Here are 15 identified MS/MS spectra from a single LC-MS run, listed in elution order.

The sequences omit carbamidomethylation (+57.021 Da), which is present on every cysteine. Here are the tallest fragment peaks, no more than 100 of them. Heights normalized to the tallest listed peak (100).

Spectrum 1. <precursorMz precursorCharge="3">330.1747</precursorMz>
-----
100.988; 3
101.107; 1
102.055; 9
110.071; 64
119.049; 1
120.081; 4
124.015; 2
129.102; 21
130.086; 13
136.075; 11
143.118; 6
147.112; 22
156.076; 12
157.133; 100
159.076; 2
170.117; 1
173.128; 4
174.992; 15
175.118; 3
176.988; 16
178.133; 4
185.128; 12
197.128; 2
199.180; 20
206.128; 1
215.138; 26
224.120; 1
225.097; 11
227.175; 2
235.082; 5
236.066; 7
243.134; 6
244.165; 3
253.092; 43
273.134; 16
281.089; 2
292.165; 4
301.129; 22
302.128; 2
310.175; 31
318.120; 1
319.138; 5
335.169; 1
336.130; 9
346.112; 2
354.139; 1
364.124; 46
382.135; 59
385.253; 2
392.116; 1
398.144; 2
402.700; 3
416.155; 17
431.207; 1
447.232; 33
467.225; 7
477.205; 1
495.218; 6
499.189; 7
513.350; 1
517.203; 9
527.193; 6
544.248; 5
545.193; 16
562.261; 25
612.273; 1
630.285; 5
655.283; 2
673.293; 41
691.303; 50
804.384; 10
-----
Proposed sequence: ALLEDHYK (99%)
What each peak is:
- 157.133: a2+
- 110.071: Imm-H
- 382.135: int(EDH)
- 691.303: y5+
- 364.124: int(EDH-H2O)
- 253.092: int(DH)
- 673.293: y5-H2O+
- 447.232: y3+
- 310.175: y2+
- 215.138: int(LE-CO)
- 562.261: y4+
- 301.129: int(HY)
- 147.112: y1+
- 129.102: y1-H2O+
- 199.180: int(LL-CO)
- 416.155: int(DHY)
- 273.134: int(HY-CO)
- 130.086: y1-NH3+
- 185.128: b2+
- 225.097: int(DH-CO)
- 136.075: Imm-Y
- 804.384: y6+
- 102.055: Imm-E
- 495.218: int(LEDH)
- 243.134: int(LE)
- 544.248: y4-H2O+
- 292.165: y2-H2O+
- 402.700: y6++
- 227.175: int(LL)
- 101.107: Imm-K
- 224.120: y3++

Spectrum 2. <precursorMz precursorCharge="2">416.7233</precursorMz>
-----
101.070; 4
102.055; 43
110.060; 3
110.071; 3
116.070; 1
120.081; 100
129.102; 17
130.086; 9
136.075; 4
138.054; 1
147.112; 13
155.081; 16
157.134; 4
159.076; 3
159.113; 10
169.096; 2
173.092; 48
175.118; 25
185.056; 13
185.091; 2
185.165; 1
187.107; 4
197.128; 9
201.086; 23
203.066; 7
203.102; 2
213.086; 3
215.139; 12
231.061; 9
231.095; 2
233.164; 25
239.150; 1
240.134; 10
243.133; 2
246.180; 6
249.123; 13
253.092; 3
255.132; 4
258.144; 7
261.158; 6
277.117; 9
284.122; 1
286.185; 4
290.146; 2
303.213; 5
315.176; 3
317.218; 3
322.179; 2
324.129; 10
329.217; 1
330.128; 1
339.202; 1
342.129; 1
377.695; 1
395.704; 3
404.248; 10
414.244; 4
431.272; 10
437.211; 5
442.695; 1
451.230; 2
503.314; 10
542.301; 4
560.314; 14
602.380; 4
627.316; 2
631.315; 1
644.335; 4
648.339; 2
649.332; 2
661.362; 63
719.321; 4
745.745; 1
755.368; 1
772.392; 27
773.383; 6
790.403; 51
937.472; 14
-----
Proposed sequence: DDVVSAVK (90%)
What each peak is:
- 129.102: y1-H2O+
- 147.112: y1+
- 503.314: y5+
- 404.248: y4+
- 130.086: y1-NH3+
- 231.061: b2+
- 203.066: a2+
- 246.180: y2+
- 602.380: y6+
- 317.218: y3+
- 330.128: b3+
Likely also present: AELFETEQKR (3+), giving y1+ 175.118, b2+ 201.086, y2+ 303.213, y3+ 431.272, y4+ 560.314, y5+ 661.362, y6+ 790.403, y7+ 937.472

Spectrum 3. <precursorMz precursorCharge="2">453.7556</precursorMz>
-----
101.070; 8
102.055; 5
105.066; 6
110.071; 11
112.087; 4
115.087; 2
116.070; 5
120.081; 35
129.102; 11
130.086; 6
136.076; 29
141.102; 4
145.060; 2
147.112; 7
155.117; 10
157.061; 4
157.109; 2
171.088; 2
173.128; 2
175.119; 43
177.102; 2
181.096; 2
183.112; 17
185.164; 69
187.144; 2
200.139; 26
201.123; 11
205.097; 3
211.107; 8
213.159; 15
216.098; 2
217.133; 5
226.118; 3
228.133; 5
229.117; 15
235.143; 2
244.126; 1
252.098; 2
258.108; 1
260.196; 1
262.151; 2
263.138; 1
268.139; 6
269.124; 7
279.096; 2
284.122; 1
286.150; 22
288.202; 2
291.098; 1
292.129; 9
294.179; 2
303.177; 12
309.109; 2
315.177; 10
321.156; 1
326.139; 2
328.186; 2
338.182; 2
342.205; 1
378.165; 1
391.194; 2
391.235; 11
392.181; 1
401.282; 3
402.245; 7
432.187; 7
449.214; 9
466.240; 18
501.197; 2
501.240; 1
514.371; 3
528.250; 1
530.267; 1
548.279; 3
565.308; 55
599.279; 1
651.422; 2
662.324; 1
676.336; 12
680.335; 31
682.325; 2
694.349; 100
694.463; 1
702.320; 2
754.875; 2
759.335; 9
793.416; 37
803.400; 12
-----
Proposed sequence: IVEVYQR (99%)
What each peak is:
- 694.349: y5+
- 185.164: a2+
- 565.308: y4+
- 175.119: y1+
- 793.416: y6+
- 136.076: Imm-Y
- 286.150: y2-NH3+
- 466.240: y3+
- 229.117: int(VE)
- 213.159: b2+
- 303.177: y2+
- 676.336: y5-H2O+
- 201.123: int(VE-CO)
- 449.214: y3-NH3+
- 292.129: int(YQ)
- 211.107: int(VE-H2O)
- 101.070: Imm-Q
- 102.055: Imm-E
- 112.087: Imm-R-NH3
- 548.279: y4-NH3+
- 235.143: int(VY-CO)
- 391.194: int(VYQ)
- 157.109: y1-H2O+
- 328.186: int(VEV)
- 342.205: b3+
- 392.181: int(EVY)
- 263.138: int(VY)

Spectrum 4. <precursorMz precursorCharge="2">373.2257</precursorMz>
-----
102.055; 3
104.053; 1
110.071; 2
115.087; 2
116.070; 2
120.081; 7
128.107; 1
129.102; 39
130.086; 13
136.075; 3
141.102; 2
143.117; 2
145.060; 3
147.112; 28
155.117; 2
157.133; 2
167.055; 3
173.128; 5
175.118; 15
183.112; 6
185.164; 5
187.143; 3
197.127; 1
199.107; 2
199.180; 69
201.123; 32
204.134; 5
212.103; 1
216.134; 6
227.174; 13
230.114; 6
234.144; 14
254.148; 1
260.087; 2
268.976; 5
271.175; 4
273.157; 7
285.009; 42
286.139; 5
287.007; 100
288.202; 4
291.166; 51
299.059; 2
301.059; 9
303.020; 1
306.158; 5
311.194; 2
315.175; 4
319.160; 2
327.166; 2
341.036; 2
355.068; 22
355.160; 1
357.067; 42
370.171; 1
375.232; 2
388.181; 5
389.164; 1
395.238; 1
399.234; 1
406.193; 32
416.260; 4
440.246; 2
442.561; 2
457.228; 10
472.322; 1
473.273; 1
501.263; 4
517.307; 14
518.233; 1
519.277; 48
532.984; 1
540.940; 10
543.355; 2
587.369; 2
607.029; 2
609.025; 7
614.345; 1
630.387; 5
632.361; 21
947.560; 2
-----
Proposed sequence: LLLDGSK (99%)
What each peak is:
- 199.180: a2+
- 291.166: y3+
- 519.277: y5+
- 129.102: y1-H2O+
- 406.193: y4+
- 147.112: y1+
- 632.361: y6+
- 234.144: y2+
- 130.086: y1-NH3+
- 227.174: b2+
- 273.157: y3-H2O+
- 216.134: y2-H2O+
- 286.139: int(LDG)
- 388.181: y4-H2O+
- 501.263: y5-H2O+
- 260.087: int(DGS)
- 614.345: y6-H2O+
- 389.164: y4-NH3+

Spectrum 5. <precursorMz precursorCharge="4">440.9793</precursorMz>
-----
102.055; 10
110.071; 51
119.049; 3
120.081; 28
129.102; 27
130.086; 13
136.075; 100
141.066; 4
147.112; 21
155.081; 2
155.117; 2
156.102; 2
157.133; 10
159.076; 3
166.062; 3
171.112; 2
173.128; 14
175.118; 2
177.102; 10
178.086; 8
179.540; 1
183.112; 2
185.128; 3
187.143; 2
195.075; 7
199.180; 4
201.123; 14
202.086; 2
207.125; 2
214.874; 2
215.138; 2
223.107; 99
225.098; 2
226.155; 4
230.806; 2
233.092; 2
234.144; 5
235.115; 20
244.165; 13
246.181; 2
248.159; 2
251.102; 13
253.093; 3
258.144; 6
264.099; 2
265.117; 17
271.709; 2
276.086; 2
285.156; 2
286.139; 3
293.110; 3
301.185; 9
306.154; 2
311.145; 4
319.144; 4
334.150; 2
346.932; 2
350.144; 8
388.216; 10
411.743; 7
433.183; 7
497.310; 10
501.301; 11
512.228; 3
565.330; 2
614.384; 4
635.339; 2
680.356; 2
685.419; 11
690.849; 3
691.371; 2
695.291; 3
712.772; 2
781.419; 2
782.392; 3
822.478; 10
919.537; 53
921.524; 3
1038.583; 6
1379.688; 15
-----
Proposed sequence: LSYEPDHPHAILSGPK (99%)
What each peak is:
- 136.075: Imm-Y
- 223.107: int(SY-CO)
- 919.537: y9+
- 110.071: Imm-H
- 129.102: y1-H2O+
- 147.112: y1+
- 235.115: int(HP)
- 265.117: int(YE-CO)
- 1379.688: y13-H2O+
- 201.123: b2+
- 173.128: a2+
- 244.165: y2+
- 251.102: int(SY)
- 130.086: y1-NH3+
- 685.419: y7+
- 501.301: y5+
- 388.216: y4+
- 822.478: y8+
- 157.133: int(AI-CO)
- 102.055: Imm-E
- 301.185: y3+
- 350.144: int(PDH)
- 411.743: y8++
- 258.144: int(LSG)
- 1038.583: y10-H2O+
- 614.384: y6+
- 226.155: y2-H2O+
- 185.128: int(AI)
- 690.849: y13-NH3++
- 293.110: int(YE)
- 253.093: int(DH)
- 183.112: b2-H2O+
- 233.092: int(SY-H2O)
- 306.154: int(PHA)
- 155.081: int(GP)
- 225.098: int(DH-CO)
- 207.125: int(HP-CO)

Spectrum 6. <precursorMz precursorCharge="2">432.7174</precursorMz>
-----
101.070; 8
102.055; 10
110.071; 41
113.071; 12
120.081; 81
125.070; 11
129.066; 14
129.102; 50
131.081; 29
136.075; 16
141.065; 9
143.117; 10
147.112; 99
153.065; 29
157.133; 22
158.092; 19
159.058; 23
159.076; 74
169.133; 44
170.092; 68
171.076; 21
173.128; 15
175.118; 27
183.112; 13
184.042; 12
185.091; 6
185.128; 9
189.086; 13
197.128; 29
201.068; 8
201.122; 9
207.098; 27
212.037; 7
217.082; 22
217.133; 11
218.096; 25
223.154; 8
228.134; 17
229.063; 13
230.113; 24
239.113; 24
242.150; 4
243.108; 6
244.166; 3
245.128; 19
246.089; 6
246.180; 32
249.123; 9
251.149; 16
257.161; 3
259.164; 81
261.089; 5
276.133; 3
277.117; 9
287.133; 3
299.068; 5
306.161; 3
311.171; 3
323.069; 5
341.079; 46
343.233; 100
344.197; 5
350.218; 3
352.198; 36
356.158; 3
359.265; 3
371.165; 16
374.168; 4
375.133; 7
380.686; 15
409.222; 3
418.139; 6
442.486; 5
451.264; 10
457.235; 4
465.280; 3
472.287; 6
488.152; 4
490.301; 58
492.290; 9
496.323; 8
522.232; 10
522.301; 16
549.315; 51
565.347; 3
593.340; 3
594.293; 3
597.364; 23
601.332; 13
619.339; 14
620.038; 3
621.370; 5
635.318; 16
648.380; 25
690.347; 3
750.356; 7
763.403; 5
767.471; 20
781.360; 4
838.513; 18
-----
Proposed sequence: NMEFPVK (98%)
What each peak is:
- 343.233: y3+
- 147.112: y1+
- 120.081: Imm-F
- 490.301: y4+
- 129.102: y1-H2O+
- 246.180: y2+
- 218.096: a2+
- 619.339: y5+
- 601.332: y5-H2O+
- 229.063: b2-NH3+
- 102.055: Imm-E
- 375.133: b3+
- 472.287: y4-H2O+
- 246.089: b2+
- 344.197: int(FPV)
- 374.168: int(EFP)
- 356.158: int(EFP-H2O)
Likely also present: TGALNAGITHLVK (3+), giving b2+ 159.076, b3+ 230.113, y3+ 359.265, y4+ 496.323, y7+ 767.471, y8+ 838.513

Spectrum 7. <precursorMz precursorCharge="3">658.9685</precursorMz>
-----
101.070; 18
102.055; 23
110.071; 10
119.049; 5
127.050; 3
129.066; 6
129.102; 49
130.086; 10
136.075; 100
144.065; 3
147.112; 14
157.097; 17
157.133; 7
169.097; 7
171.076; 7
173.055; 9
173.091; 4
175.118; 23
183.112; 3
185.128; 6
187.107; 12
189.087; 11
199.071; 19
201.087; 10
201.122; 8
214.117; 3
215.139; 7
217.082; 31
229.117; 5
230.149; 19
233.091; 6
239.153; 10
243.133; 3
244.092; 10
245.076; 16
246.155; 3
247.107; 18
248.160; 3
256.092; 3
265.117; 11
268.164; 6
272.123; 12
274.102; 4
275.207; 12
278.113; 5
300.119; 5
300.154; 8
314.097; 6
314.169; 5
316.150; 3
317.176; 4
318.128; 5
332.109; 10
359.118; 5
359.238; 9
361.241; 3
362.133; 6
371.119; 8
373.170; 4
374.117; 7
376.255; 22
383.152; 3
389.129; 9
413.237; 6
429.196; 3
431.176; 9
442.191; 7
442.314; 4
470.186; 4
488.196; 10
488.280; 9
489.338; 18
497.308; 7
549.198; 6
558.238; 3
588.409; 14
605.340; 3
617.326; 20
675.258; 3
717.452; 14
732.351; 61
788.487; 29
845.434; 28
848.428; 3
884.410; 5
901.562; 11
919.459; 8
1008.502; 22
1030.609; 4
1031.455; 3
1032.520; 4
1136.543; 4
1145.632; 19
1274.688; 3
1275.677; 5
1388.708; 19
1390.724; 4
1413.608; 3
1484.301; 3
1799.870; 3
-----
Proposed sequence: EYSETTQQYIDEEIAR (95%)
What each peak is:
- 136.075: Imm-Y
- 732.351: y6+
- 845.434: y7+
- 102.055: a1+
- 175.118: y1+
- 1008.502: y8+
- 617.326: y5+
- 101.070: Imm-Q
- 265.117: a2+
- 488.280: y4+
- 359.238: y3+
- 374.117: int(DEE)
- 362.133: b3-H2O+
- 318.128: int(SET)
- 314.169: int(EIA)
- 300.119: int(SET-H2O)
- 1136.543: y9+
- 246.155: y2+
Likely also present: ATLIAENPLYGR (2+), giving b2+ 173.091, y5+ 605.340, y7+ 848.428, y8+ 919.459, y10+ 1145.632

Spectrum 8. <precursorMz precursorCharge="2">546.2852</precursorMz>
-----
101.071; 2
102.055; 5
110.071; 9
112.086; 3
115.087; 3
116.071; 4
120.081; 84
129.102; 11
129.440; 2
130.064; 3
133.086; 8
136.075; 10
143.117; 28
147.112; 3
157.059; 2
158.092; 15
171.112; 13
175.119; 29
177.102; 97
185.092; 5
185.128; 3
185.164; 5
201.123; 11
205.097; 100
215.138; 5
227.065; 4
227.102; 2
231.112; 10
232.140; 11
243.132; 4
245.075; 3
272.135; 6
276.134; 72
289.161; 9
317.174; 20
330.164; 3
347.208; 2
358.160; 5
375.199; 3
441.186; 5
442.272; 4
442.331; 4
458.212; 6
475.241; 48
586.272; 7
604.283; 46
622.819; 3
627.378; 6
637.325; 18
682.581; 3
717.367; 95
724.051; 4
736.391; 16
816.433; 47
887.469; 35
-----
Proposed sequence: GFAVIEWGGR (99%)
What each peak is:
- 205.097: b2+
- 177.102: a2+
- 717.367: y6+
- 120.081: Imm-F
- 276.134: b3+
- 475.241: y4+
- 816.433: y7+
- 604.283: y5+
- 887.469: y8+
- 175.119: y1+
- 143.117: int(AV-CO)
- 158.092: y1-NH3+
- 171.112: int(AV)
- 232.140: y2+
- 289.161: y3+
- 586.272: y5-H2O+
- 272.135: y3-NH3+
- 458.212: y4-NH3+
- 215.138: int(IE-CO)
- 102.055: Imm-E
- 243.132: int(IE)
- 112.086: Imm-R-NH3
- 375.199: b4+
- 347.208: a4+

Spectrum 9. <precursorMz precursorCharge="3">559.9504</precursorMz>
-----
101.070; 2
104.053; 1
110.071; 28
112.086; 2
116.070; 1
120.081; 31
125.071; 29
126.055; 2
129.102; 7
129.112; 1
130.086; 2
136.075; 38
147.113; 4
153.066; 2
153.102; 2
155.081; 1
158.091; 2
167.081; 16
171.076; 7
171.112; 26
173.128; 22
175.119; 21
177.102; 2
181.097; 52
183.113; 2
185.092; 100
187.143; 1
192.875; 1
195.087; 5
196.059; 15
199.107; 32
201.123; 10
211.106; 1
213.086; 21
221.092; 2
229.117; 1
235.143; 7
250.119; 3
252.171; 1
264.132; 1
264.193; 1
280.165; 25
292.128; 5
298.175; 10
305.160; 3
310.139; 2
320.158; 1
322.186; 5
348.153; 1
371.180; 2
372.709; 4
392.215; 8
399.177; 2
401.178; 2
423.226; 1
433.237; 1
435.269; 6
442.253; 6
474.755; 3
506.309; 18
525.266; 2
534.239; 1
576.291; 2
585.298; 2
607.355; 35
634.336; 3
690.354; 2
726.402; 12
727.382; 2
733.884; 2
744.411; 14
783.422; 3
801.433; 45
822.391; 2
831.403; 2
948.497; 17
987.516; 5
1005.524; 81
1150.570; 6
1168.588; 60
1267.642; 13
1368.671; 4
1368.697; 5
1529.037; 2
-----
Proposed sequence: DPPTVYGFGHTALFR (99%)
What each peak is:
- 185.092: a2+
- 1005.524: y9+
- 1168.588: y10+
- 181.097: int(PT-H2O)
- 801.433: y7+
- 136.075: Imm-Y
- 607.355: y5+
- 199.107: int(PT)
- 120.081: Imm-F
- 110.071: Imm-H
- 171.112: int(PT-CO)
- 280.165: int(PTV-H2O)
- 173.128: int(TV-CO)
- 175.119: y1+
- 213.086: b2+
- 506.309: y4+
- 948.497: y8+
- 744.411: y6+
- 1267.642: y11+
- 726.402: y6-H2O+
- 201.123: int(TV)
- 298.175: int(PTV)
- 392.215: y7-H2O++
- 1150.570: y10-H2O+
- 435.269: y3+
- 195.087: int(GH)
- 322.186: y2+
- 987.516: y9-H2O+
- 1368.697: y12+
- 292.128: b3-H2O+
- 372.709: y6++
- 474.755: y8++
- 305.160: y2-NH3+
- 634.336: y11++
- 783.422: y7-H2O+
- 310.139: b3+
- 112.086: Imm-R-NH3
- 221.092: int(YG)
- 183.113: int(TV-H2O)
- 399.177: int(GFGH)
- 727.382: y6-NH3+
- 158.091: y1-NH3+
- 320.158: int(VYG)
- 129.112: Imm-R

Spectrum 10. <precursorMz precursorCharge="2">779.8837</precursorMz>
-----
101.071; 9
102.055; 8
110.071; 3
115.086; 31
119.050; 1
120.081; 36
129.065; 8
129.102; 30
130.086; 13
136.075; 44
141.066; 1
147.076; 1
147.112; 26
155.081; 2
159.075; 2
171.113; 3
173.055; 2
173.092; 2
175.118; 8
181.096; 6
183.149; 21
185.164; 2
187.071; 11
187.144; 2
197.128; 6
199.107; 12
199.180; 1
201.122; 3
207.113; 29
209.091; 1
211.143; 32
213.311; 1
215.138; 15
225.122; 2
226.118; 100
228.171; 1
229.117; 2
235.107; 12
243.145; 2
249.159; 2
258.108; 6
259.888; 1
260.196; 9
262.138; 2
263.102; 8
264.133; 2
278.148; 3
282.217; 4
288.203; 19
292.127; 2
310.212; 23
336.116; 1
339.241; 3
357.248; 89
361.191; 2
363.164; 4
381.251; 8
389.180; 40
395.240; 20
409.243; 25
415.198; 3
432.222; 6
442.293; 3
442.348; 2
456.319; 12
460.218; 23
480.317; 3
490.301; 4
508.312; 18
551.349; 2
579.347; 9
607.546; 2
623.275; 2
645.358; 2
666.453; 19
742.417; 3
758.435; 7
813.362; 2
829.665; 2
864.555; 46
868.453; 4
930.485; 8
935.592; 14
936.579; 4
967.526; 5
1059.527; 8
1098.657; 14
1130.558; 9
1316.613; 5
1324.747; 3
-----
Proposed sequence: EIGEAEGDLLEDIR (90%)
What each peak is:
- 288.203: y2+
- 215.138: a2+
- 1130.558: y10+
- 175.118: y1+
- 930.485: y8+
- 1059.527: y9+
- 102.055: a1+
- 758.435: y6+
- 1316.613: y12+
- 225.122: b2-H2O+
- 645.358: y5+
Likely also present: SFPQYAPTPLVPLK (2+), giving y1+ 147.112, b2+ 235.107, y2+ 260.196, y3+ 357.248, y4+ 456.319, b4+ 460.218, y6+ 666.453, y8+ 864.555, y9+ 935.592, y10+ 1098.657

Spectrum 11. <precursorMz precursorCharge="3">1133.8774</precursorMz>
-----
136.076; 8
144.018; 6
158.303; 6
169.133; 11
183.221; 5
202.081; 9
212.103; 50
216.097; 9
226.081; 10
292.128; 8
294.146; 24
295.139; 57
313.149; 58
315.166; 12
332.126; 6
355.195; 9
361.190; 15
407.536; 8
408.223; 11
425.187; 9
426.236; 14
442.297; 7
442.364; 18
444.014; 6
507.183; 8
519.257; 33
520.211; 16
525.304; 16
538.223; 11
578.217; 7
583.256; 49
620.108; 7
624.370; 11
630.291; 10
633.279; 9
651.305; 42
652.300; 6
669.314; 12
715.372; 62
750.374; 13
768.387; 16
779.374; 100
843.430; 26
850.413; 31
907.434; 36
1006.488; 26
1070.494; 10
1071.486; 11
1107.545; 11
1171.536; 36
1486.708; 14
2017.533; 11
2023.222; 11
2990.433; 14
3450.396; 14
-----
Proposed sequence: ENPNTIVVAGGDNYQGTAISNLTYGAPVSAMM[Oxidation]K (85%); none of these (15%)
What each peak is:
- 779.374: y7+
- 715.372: y7-CH4SO+
- 313.149: a3+
- 212.103: int(NP)
- 583.256: y5+
- 651.305: b6-H2O+
- 1171.536: y11+
- 907.434: y9+
- 519.257: y5-CH4SO+
- 850.413: y8+
- 843.430: y9-CH4SO+
- 294.146: y2+
- 525.304: int(PNTIV)
- 768.387: b7+
- 361.190: y3-CH4SO+
- 750.374: b7-H2O+
- 315.166: int(ISN)
- 669.314: b6+
- 538.223: b5-H2O+
- 1107.545: y11-CH4SO+
- 624.370: int(PNTIVV)
- 1070.494: y10+
- 226.081: b2-H2O+
- 216.097: a2+
- 202.081: int(SN)
- 355.195: int(APVS)
- 425.187: y3+
- 292.128: y5++
- 136.076: Imm-Y
- 652.300: b6-NH3+

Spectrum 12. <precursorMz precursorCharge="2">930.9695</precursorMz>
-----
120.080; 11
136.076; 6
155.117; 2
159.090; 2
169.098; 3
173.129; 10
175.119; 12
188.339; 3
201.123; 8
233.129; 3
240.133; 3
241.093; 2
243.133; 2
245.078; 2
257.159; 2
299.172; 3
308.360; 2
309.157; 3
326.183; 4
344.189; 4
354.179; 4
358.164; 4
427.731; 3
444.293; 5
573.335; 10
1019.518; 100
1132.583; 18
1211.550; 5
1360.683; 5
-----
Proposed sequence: GGGSLEDLLPFSDEAVVR (90%)
What each peak is:
- 1019.518: y9+
- 175.119: y1+
- 120.080: Imm-F
- 573.335: y5+
- 173.129: int(SL-CO)
- 201.123: int(SL)
- 444.293: y4+
- 354.179: b5-H2O+
- 358.164: int(LED)
- 245.078: int(ED)
- 241.093: b4-H2O+
- 257.159: y2-NH3+
- 243.133: int(LE)

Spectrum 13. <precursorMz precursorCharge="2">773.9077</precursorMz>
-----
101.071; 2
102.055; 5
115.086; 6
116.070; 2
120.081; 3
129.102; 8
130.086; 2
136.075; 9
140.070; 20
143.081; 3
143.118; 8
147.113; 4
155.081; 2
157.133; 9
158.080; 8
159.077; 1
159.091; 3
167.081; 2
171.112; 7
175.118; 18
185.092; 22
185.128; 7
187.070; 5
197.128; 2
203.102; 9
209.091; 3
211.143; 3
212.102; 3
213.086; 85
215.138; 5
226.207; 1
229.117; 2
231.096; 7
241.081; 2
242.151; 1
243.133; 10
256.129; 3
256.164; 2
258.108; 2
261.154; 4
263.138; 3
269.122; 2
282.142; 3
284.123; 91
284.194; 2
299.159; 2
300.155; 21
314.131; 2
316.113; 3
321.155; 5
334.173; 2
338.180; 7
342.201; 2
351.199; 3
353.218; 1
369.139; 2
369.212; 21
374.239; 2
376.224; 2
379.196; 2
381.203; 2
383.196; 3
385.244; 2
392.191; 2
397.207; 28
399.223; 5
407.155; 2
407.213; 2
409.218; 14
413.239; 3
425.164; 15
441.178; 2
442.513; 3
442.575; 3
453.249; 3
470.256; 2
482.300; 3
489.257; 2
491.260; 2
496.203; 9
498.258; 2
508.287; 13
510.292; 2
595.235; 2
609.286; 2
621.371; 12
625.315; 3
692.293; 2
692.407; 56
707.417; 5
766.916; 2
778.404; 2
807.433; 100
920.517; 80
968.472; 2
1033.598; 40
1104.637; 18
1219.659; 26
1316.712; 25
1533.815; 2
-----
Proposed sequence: ETPDALIDAIVAYR (99%)
What each peak is:
- 807.433: y7+
- 284.123: int(PDA)
- 213.086: b2-H2O+
- 920.517: y8+
- 692.407: y6+
- 1033.598: y9+
- 397.207: int(PDAL)
- 1219.659: y11+
- 1316.712: y12+
- 300.155: a3+
- 175.118: y1+
- 1104.637: y10+
- 425.164: b4-H2O+
- 409.218: y3+
- 508.287: y4+
- 621.371: y5+
- 203.102: a2+
- 136.075: Imm-Y
- 496.203: b5-H2O+
- 157.133: int(AL-CO)
- 143.118: int(VA-CO)
- 338.180: y2+
- 171.112: int(VA)
- 185.128: int(AL)
- 231.096: b2+
- 399.223: int(DAIV)
- 187.070: int(DA)
- 321.155: y2-NH3+
- 102.055: a1+
- 413.239: int(DALI)
- 625.315: int(PDALID)
- 491.260: y4-NH3+
- 229.117: int(ID)
- 392.191: y3-NH3+
- 284.194: int(AIV)
- 609.286: b6-H2O+
- 510.292: int(PDALI)
- 314.131: int(TPD)
- 342.201: int(LID)
- 334.173: int(VAY)
- 159.077: int(DA-CO)

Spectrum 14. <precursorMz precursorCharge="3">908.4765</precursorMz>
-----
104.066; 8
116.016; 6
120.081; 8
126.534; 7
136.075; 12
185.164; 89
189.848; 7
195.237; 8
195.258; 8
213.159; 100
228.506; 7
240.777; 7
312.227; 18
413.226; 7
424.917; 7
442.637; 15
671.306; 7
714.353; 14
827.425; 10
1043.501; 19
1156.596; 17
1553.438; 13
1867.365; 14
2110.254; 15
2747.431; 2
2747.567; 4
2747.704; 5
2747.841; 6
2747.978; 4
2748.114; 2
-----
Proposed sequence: LVVLAEDDTGALLEQLTDLTAEHTR (90%)
What each peak is:
- 213.159: b2+
- 185.164: a2+
- 1043.501: y9+
- 312.227: b3+
- 1156.596: y10+
- 714.353: y6+
- 827.425: y7+
- 413.226: y3+

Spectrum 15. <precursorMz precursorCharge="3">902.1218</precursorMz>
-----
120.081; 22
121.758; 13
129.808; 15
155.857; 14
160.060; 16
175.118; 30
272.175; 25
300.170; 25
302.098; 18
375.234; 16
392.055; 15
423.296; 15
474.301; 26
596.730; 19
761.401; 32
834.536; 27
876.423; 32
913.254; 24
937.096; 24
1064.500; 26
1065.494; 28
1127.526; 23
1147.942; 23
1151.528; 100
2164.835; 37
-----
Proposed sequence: IWAVSNIDEGIELLSGMDTADVTVR (90%)
What each peak is:
- 1151.528: y11+
- 175.118: y1+
- 1065.494: y10+ M+1
- 1064.500: y10+
- 474.301: y4+
- 300.170: b2+
- 272.175: a2+
- 302.098: int(DEG)
- 375.234: y3+

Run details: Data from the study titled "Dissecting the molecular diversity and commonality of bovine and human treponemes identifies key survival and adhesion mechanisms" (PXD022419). Sample details: material: cell pellet. Proteolysis was carried out with trypsin. The instrument in this experiment was Q Exactive.